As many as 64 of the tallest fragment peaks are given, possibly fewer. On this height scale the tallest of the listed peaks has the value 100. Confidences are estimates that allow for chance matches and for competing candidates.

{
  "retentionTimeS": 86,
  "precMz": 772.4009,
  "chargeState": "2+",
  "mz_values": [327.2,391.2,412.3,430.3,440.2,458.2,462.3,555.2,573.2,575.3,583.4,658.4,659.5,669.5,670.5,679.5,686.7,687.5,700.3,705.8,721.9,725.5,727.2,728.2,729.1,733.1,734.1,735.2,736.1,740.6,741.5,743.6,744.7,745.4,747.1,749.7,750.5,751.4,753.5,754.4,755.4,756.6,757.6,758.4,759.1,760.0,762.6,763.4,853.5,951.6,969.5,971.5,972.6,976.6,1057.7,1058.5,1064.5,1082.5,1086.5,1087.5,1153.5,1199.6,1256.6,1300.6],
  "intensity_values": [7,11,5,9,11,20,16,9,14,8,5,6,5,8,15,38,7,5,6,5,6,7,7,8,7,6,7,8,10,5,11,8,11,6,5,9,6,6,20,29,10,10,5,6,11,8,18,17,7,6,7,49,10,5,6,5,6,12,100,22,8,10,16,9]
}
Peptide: DATGIDPVSLIAFD[Dehydrated]K (90%)
Chemical formula: C70H110N16O23; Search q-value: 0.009; Precursor neutral mass: 1542.787 Da; Stretches of unproven order: D1-A2, P7-L10, D14-K15
What each peak is:
  327.2 b4-H2O
  391.2 y3
  430.3 a5
  440.2 b5-H2O
  458.2 b5
  462.3 y4
  555.2 b6-H2O
  573.2 b6
  575.3 y5
  679.5 y13++
  751.4 b8-H2O
  758.4 y7-NH3
  951.6 b10-H2O
  969.5 b10
  971.5 y9
  972.6 y9 13C
  1064.5 b11-H2O
  1082.5 b11
  1086.5 y10
  1087.5 y10 13C
  1153.5 b12
  1199.6 y11
  1256.6 y12
  1300.6 b13

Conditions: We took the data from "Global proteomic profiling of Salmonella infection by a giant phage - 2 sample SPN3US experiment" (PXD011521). Proteins were digested with trypsin. Note that the instrument was LTQ Orbitrap Velos. Fragment m/z values are accurate only to about 0.5.